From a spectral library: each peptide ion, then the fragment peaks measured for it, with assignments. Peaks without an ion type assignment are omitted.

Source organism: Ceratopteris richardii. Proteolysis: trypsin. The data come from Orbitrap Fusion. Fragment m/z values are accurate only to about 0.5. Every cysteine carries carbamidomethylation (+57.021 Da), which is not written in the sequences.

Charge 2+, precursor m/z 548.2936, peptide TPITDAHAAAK
897.48 <0.29> y9+
785.34 <0.25> y8+ M+1
784.35 <0.58> y8+
718.34 <0.10> b7-H2O+
684.29 <0.13> y7+ M+1
683.28 <0.29> y7+
666.28 <0.09> y7-NH3+
539.51 <1.00> prec-H2O++
497.65 <0.42> y10++
449.39 <0.45> y9++
413.22 <0.12> b4+
360.16 <0.14> y4+
312.20 <0.17> b3+
289.19 <0.11> y3+
Confidence: high

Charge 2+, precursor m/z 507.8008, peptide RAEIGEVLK
869.23 <0.41> b8+ M+1
868.27 <1.00> b8+
858.26 <0.05> y8+
756.19 <0.37> b7+ M+1
755.19 <1.00> b7+
727.22 <0.07> a7+
657.10 <0.26> b6+ M+1
656.14 <0.68> b6+
498.37 <0.42> prec-H2O++
359.15 <0.18> y3+
357.09 <0.11> b3+
260.03 <0.19> y2+
Confidence: high

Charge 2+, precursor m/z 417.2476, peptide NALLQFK
720.38 <0.03> y6+ M+1
719.39 <0.06> y6+
688.38 <0.02> b6+ M+1
687.38 <0.05> b6+
649.37 <0.37> y5+ M+1
648.40 <1.00> y5+
540.45 <0.04> b5+
536.39 <0.23> y4+ M+1
535.29 <0.75> y4+
408.23 <0.16> prec-H2O++
405.16 <0.07> y3-NH3+
404.28 <0.05> y3-H2O+
395.27 <0.05> b4-NH3+
299.16 <0.43> b3+
294.17 <0.06> y2+
271.24 <0.06> a3+
186.05 <0.21> b2+
158.13 <0.12> a2+
Confidence: fairly high